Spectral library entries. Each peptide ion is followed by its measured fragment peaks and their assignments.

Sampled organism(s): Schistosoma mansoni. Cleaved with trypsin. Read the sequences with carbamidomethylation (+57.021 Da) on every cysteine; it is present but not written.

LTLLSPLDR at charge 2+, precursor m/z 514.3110
72.08 17
74.06 3 imm(T)
80.32 1
80.32 1
84.04 4
84.08 8
86.10 100 imm(L/I)
87.06 4
102.06 6
104.05 1
110.07 9
120.08 23
124.04 6
125.11 2
129.10 7
130.09 1
136.08 13
142.12 7
147.11 4
152.11 2
157.13 1
169.13 3
170.61 1
175.12 24 y1
183.15 2
185.09 1 internal SP
187.14 21 a2
197.13 13 b2-H2O
199.18 7 internal LL-CO
201.12 1 internal LS
209.10 2
215.14 16 b2
227.18 2 internal LL
233.17 4
249.12 2
249.16 4
277.12 1
302.11 1
310.21 16 b3-H2O
317.18 2
322.19 2
355.20 1
393.54 2
413.31 1
435.27 2
483.26 3 y4-NH3
500.28 24 y4
518.31 1
522.30 2
539.28 2
557.30 2
569.31 2 y5-H2O
570.29 4 y5-NH3
587.32 55 y5
637.33 1
656.08 1
682.39 1 y6-H2O
700.40 45 y6
750.43 4
766.41 4
813.49 35 y7
823.41 3
914.54 8 y8
924.51 3
Probability: 99%

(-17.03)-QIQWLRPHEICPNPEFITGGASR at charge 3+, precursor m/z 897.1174
187.14 4
197.13 3 a2
198.06 3
198.07 15
212.10 9 internal PN
226.12 10
227.10 4 internal PE
235.12 3 internal PH
276.06 3
299.17 3
340.16 3
353.18 10 b3
372.13 4 internal CPN
374.17 4 internal PEF
390.11 9
396.32 5
396.35 6
396.38 3
396.42 6
440.24 3
447.23 3 y5
468.22 5
503.19 4
539.26 3 b4
548.28 16 y6
567.29 4
652.91 3
661.36 11 y7
717.43 7
805.37 3
808.43 53
862.40 7
926.12 3
933.44 8
937.47 6 y9
973.37 15
1034.53 100 y10
1042.55 6 b8
1060.50 4
1061.49 4
1148.54 16
1159.52 11
1171.60 18 b9
1173.59 5
1219.56 28
1221.55 5
1245.62 34 y12
1284.68 27 b10
1299.48 4
1300.67 8
1318.62 16
1353.70 12
1417.72 7
1445.70 17
1469.92 4
1560.73 12
1585.10 5
1585.28 13
1585.50 21
1585.80 10
1586.38 7
1656.82 6
1786.83 7
2359.53 6
Probability: 99%